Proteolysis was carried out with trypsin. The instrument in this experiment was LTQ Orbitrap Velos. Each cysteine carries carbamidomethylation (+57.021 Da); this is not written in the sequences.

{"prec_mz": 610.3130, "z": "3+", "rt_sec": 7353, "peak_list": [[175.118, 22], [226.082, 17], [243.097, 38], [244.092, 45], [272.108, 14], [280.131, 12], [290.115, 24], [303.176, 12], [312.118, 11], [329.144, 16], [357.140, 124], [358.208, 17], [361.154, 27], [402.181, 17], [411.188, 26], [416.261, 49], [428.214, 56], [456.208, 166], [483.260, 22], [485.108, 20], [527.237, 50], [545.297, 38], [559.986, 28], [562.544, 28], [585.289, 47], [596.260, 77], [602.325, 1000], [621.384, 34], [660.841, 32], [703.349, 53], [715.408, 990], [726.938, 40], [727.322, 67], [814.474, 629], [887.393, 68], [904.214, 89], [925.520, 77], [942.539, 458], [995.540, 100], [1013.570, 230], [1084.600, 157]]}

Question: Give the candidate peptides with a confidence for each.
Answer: (ac)-AENVASMAAQVLGEIQR
Est. probability: 99%
Next best: none

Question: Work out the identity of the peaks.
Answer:
175.12 → y1
226.08 → internal EN-H2O
243.10 → b2
244.09 → internal EN
272.11 → internal ASM-H2O
290.12 → internal ASM
303.18 → y2
329.14 → a3
357.14 → b3
358.21 → y6^2+
361.15 → internal ASMA
402.18 → internal MAAQ
416.26 → y3
428.21 → a4
456.21 → b4
545.30 → y4
596.26 → b6-H2O
602.33 → y5
715.41 → y6
814.47 → y7
887.39 → b9
942.54 → y8
1013.57 → y9
1084.60 → y10

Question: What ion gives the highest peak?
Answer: m/z 602.325, ion y5, the last 5 residues (GEIQR), charge 1+.

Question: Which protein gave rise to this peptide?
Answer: SIS domain-containing protein (LOC112283502, A0A2K1KGY7), residues 2 to 18.

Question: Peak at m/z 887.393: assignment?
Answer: The peak at m/z 887.393 is assigned to b9, which represents the first 9 residues (AENVASMAA), charge 1+.

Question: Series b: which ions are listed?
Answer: b2, b3, b4 and b9.